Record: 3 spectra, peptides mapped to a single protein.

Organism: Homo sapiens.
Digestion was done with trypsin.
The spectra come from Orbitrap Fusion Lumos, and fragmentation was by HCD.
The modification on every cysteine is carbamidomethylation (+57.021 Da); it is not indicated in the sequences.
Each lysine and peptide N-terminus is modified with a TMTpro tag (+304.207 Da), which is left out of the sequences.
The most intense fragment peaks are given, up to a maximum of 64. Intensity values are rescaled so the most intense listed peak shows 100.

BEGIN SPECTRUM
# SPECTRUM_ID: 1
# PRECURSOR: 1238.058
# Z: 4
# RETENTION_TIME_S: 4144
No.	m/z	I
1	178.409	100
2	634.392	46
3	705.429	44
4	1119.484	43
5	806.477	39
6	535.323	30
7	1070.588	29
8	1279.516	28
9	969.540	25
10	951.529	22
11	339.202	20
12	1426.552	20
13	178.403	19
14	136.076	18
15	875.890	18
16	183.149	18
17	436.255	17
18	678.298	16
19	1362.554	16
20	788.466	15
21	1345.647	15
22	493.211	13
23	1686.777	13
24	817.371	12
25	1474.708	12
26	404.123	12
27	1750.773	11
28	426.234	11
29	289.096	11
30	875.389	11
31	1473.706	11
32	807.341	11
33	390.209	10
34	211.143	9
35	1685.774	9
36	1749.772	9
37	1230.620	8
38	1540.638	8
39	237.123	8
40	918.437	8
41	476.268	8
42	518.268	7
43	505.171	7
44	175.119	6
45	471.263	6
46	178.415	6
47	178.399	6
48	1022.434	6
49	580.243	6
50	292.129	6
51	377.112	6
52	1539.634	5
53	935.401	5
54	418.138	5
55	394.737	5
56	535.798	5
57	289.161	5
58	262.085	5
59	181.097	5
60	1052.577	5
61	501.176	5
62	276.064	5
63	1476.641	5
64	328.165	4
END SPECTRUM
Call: MVVATYTCDQCGAETYQPIQSPTFM[+15.9949]PLIM[+15.9949]CPSQECQTNR
Confidence: 99%
Alternatives: none close
Interpreted peaks:
175.119 → y1+
289.161 → y2+
390.209 → y3+
518.268 → y4+
678.298 → y5+
807.341 → y6+
935.401 → y7+
1022.434 → y8+
1119.484 → y9+
1279.516 → y10+
1426.552 → y11+
1539.634 → y12+
1749.772 → y14+
875.389 → y14++
436.255 → b1+
535.323 → b2+
634.392 → b3+
705.429 → b4+
806.477 → b5+
969.540 → b6+
1070.588 → b7+
1230.620 → b8+
1345.647 → b9+
1473.706 → b10+
1362.554 → y11-CH4SO+
1685.774 → y14-CH4SO+
788.466 → b5-H2O+
951.529 → b6-H2O+
1052.577 → b7-H2O+
183.149 → int PI-CO
211.143 → int PI
262.085 → int TC
276.064 → int CD
289.096 → int QC
292.129 → int YQ
339.202 → int QPI
377.112 → int TCD
404.123 → int CDQ
418.138 → int QEC
426.234 → int PIQS
471.263 → int M[+15.9949]PLI
493.211 → int PTFM[+15.9949]
505.171 → int TCDQ
136.076 → Y immonium
875.890 → y14++ isotope
1474.708 → b10+ isotope
1540.638 → y12+ isotope
1686.777 → y14-CH4SO+ isotope
1750.773 → y14+ isotope

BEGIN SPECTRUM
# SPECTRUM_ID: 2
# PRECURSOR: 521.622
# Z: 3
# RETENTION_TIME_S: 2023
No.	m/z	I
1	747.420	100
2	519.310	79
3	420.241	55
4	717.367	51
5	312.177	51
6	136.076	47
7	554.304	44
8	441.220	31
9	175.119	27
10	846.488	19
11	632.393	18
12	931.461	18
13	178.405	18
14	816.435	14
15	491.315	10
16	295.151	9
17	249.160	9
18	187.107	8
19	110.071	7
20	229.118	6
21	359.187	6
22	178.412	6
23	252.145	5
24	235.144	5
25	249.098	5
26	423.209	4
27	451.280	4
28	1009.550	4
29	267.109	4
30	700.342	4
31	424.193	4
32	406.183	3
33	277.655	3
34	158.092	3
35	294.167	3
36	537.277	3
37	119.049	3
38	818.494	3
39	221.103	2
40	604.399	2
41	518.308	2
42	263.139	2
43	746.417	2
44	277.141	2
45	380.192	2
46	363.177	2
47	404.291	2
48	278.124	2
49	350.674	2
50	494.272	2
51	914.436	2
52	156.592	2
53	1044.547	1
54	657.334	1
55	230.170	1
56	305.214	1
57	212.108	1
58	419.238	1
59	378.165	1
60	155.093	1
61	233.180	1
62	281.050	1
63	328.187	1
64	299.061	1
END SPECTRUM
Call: DVLDVYIEHR
Confidence: 99%
Alternatives: none close
Interpreted peaks:
175.119 → y1+
312.177 → y2+
156.592 → y2++
441.220 → y3+
554.304 → y4+
277.655 → y4++
717.367 → y5+
359.187 → y5++
816.435 → y6+
931.461 → y7+
1044.547 → y8+
420.241 → b1+
519.310 → b2+
632.393 → b3+
747.420 → b4+
846.488 → b5+
1009.550 → b6+
158.092 → y1-NH3+
294.167 → y2-H2O+
295.151 → y2-NH3+
423.209 → y3-H2O+
424.193 → y3-NH3+
212.108 → y3-H2O++
537.277 → y4-NH3+
700.342 → y5-NH3+
350.674 → y5-NH3++
914.436 → y7-NH3+
491.315 → a2+
604.399 → a3+
818.494 → a5+
229.118 → int LD
235.144 → int VY-CO
249.098 → int EH-H2O
263.139 → int VY
267.109 → int EH
328.187 → int VLD
378.165 → int DVY
380.192 → int IEH
110.071 → H immonium
136.076 → Y immonium
305.214 → whole tag

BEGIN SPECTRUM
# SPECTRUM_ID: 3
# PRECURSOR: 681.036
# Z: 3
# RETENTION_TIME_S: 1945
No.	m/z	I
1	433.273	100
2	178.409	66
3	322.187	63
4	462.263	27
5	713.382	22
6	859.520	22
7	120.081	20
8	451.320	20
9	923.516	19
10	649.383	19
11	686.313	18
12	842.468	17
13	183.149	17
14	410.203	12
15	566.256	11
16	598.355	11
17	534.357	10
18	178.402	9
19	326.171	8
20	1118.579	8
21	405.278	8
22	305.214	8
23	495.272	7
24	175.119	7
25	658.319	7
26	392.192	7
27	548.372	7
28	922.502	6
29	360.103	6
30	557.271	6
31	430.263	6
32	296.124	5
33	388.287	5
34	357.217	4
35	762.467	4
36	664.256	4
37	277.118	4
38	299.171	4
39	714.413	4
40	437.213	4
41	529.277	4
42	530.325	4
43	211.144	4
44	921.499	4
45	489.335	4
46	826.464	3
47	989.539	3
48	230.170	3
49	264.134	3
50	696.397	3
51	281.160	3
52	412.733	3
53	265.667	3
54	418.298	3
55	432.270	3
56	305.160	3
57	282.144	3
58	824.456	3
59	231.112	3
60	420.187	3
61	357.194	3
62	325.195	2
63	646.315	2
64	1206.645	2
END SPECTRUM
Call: QPPSQFEPLDM[+15.9949]K
Confidence: 99%
Alternatives: none close
Interpreted peaks:
451.320 → y1+
598.355 → y2+
713.382 → y3+
357.194 → y3++
826.464 → y4+
923.516 → y5+
462.263 → y5++
433.273 → b1+
530.325 → b2+
714.413 → b4+
842.468 → b5+
989.539 → b6+
1118.579 → b7+
534.357 → y2-CH4SO+
649.383 → y3-CH4SO+
325.195 → y3-CH4SO++
762.467 → y4-CH4SO+
859.520 → y5-CH4SO+
430.263 → y5-CH4SO++
696.397 → b4-H2O+
824.456 → b5-H2O+
405.278 → a1+
183.149 → int PL-CO
211.144 → int PL
264.134 → int PPS-H2O
277.118 → int FE
282.144 → int PPS
326.171 → int PLD
410.203 → int PPSQ
557.271 → int PPSQF
686.313 → int PPSQFE
120.081 → F immonium
305.214 → whole tag

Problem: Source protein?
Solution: DNA replication licensing factor MCM7 (MCM7, P33993).

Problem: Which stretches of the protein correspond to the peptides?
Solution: DVLDVYIEHR (97-106), MVVATYTCDQCGAETYQPIQSPTFMPLIMCPSQECQTNR (177-215), QPPSQFEPLDMK (546-557).

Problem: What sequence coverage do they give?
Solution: Of the 719 residues in the protein, the peptides cover 61, or 8%.